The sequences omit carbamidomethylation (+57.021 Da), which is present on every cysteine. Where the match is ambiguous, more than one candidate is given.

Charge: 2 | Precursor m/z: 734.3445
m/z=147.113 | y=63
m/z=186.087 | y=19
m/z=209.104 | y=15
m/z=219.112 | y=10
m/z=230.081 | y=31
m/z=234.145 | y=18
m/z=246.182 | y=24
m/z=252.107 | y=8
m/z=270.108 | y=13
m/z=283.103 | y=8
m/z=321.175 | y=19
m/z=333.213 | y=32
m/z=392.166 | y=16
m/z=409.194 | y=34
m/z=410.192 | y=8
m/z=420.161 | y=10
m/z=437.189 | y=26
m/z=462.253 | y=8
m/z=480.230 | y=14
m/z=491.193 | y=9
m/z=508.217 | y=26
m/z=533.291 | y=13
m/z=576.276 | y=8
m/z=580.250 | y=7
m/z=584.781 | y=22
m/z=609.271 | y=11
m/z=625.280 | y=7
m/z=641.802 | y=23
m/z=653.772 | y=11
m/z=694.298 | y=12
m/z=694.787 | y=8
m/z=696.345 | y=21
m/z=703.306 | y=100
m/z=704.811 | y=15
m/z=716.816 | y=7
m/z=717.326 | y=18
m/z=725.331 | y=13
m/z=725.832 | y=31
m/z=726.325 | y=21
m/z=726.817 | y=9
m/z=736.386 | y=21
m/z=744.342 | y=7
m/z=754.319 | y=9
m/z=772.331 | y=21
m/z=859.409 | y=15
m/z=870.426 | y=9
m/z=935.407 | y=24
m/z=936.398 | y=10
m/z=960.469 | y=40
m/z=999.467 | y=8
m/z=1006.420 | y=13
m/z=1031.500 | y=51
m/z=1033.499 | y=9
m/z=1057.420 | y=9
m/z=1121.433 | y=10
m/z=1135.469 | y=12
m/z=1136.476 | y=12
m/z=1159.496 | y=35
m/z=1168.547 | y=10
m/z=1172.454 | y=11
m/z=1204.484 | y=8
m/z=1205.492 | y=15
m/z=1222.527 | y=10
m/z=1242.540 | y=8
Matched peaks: {"147.113": "y1 +K", "246.182": "y2 +V", "333.213": "y3 +S", "462.253": "y4 +E", "533.291": "y5 +A", "696.345": "y6 +Y", "859.409": "y7 +Y", "960.469": "y8 +T", "1031.500": "y9 +A", "1168.547": "y10 +H", "584.781": "y10++", "641.802": "y11++ +N", "186.087": "b2 +AN", "437.189": "b4 +NH", "508.217": "b5 +A", "609.271": "b6 +T", "772.331": "b7 +Y", "935.407": "b8 +Y", "1006.420": "b9 +A", "1135.469": "b10 +E", "1222.527": "b11 +S", "576.276": "y10-NH3++", "283.103": "b3-NH3", "420.161": "b4-NH3", "491.193": "b5-NH3", "754.319": "b7-H2O", "1204.484": "b11-H2O", "1205.492": "b11-NH3", "409.194": "a4", "480.230": "a5", "744.342": "a7", "725.331": "precursor-H2O++", "725.832": "precursor-NH3++", "209.104": "internal HA", "252.107": "internal NH", "1136.476": "b10 iso1"}
Peptide: ANNHATYYAESVK (prob. 99%)
Calculated mass: 1466.6790 Da
Matched intensity: 60%
Bond coverage: 11 of 12
Species: Mus musculus
Observed mass: 1466.674 Da
Residues the ladder does not order: A1-N2

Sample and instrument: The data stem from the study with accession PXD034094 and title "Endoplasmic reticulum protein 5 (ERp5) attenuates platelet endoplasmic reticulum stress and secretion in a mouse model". The sample was obtained from Mus musculus. Washed mouse platelets stimulated with thrombin (0.5 U/ml, 5 min); releasate and pellet lysed in SDC, reduced, alkylated, trypsin-digested, StageTip cleanup; nanoLC C18 50 cm, 70 min gradient, Orbitrap DDA top-20 HCD. Conditions of this sample: genotype: wild type; material: platelet releasate; treatment: thrombin 0.5 U/ml; time: 5 min; sex: male. Proteins were cut into peptides with trypsin. MS instrument: Q Exactive HF | fragmentation: HCD.